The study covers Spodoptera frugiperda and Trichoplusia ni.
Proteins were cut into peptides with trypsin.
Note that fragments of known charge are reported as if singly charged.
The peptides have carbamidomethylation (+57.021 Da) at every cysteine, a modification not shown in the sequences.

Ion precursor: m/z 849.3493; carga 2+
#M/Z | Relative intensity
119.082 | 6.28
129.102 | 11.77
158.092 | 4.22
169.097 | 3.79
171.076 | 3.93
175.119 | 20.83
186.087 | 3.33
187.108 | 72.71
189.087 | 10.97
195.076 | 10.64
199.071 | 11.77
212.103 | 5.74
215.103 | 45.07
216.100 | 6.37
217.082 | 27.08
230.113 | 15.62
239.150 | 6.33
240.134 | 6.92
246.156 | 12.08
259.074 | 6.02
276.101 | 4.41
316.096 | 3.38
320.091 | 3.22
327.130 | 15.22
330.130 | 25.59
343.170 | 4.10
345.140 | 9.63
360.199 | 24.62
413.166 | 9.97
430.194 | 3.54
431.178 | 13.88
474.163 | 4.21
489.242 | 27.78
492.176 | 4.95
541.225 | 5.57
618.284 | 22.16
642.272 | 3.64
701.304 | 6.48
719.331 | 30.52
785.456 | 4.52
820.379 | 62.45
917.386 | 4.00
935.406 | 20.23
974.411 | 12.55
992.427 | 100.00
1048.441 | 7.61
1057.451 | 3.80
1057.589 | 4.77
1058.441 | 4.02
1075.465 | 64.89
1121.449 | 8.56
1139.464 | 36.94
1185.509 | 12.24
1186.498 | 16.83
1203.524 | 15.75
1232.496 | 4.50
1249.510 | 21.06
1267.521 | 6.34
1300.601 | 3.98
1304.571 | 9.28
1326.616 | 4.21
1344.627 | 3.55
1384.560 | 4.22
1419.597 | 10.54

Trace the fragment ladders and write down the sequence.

Precursor m/z 849.3493 at 2+ works out to 1696.684 Da neutral mass.

y ions in order from the C-terminus, measured from water plus a proton (19.018):
y1 175.119: +156.101 = R
y2 246.156: +71.037 = A
y3 360.199: +114.043 = N
y4 489.242: +129.043 = E
y5 618.284: +129.042 = E
y6 719.331: +101.047 = T
y7 820.379: +101.048 = T
y8 935.406: +115.027 = D
y9 992.427: +57.021 = G
y10 1139.464: +147.037 = M(+15.99)
y11 1267.521: +128.057 = Q
Last y ion to MH+: 430.17 = a gap, left open

With a proton (1.007) as the starting point, the b ladder from the N-terminus reads:
b2 215.103: +214.096 = a mass that would fit D + V
b3 330.130: +115.027 = D
b4 431.178: +101.048 = T

Reading, N- to C-terminus: [214.096 Da]DTQM[Oxidation]GDTTEENAR (unresolved stretches are given as masses).

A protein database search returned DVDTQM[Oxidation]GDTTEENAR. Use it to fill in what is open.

DV weighs 214.095, for the gap of 214.096.
Its calculated mass is 1696.685 Da, and the precursor gives 1696.684.

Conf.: firm, 99%
Peaks accounted for: 175.119 = y1, 246.156 = y2, 360.199 = y3, 489.242 = y4, 618.284 = y5, 719.331 = y6, 820.379 = y7, 935.406 = y8, 992.427 = y9, 1139.464 = y10, 1267.521 = y11, 215.103 = b2, 330.130 = b3, 431.178 = b4, 158.092 = y1-17, 343.170 = y3-17, 974.411 = y9-18, 1075.465 = y10-64, 1121.449 = y10-18, 1203.524 = y11-64, 1249.510 = y11-18, 1304.571 = y12-64, 1419.597 = y13-64, 413.166 = b4-18, 541.225 = b5-18, 642.272 = b6-64, 187.108 = a2, 186.087 = NA internal, 189.087 = DT-28 internal, 199.071 = DT-18 internal, 212.103 = TQ-18 internal, 217.082 = DT internal, 230.113 = TQ internal, 276.101 = QM[Oxidation] internal, 320.091 = M[Oxidation]GD internal, 327.130 = DTQ-18 internal, 345.140 = DTQ internal, 492.176 = DTQM[Oxidation] internal